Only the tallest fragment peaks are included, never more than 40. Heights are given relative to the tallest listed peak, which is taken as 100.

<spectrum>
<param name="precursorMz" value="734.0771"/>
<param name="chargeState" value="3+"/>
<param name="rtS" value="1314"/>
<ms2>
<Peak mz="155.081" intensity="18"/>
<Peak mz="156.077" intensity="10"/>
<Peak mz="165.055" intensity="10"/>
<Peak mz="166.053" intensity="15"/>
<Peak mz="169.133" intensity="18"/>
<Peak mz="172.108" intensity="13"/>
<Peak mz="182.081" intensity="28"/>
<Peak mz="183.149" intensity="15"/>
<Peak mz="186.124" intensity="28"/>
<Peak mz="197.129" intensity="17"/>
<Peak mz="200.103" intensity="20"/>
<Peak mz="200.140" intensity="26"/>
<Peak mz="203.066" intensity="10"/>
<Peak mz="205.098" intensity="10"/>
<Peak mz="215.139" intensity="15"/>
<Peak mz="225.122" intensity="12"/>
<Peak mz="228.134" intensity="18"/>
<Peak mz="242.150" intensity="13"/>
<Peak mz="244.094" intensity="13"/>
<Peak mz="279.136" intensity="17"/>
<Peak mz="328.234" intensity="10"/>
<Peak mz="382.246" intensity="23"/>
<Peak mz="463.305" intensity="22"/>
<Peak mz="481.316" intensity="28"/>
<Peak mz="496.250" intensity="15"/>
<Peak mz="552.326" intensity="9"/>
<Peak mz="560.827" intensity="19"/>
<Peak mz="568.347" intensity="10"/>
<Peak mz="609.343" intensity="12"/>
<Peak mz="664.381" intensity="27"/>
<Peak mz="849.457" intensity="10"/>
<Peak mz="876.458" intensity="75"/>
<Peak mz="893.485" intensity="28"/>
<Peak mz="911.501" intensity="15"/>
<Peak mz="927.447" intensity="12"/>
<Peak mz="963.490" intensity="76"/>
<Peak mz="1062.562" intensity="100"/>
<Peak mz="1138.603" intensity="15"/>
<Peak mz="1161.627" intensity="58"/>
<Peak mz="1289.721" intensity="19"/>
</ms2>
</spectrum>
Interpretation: QAAKNLEGVKVVSPDRLNVY
Conf.: 0.90
Molecular formula: C97H162N28O30; Intensity explained: 60%; Cleavages seen: 8 of 19; Order not shown by the fragments: Q1-A2, A3-V9, P14-D15, R16-V19
Ions assigned: 172.11 [a2], 182.08 [y1], 200.10 [b2], 200.14 [internal-AK], 228.13 [internal-NL], 496.25 [b5-NH3], 560.83 [b11-H2O++], 609.34 [b6-NH3], 664.38 [y5], 876.46 [y7], 893.49 [b9-H2O], 911.50 [b9], 963.49 [y8], 1062.56 [y9], 1161.63 [y10], 1289.72 [y11]

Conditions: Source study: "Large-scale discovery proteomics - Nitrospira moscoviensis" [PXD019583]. The material is from Nitrospira moscoviensis. Experimental condition: strain: M-1; genome: NZ_CP011801.1; material: cells; medium: NOB mineral salts medium with nitrite; setting: membrane bioreactor, steady state; extract: membrane protein fraction (DDM solubilised). Peptides were generated by digestion with chymotrypsin. MS instrument: Q Exactive.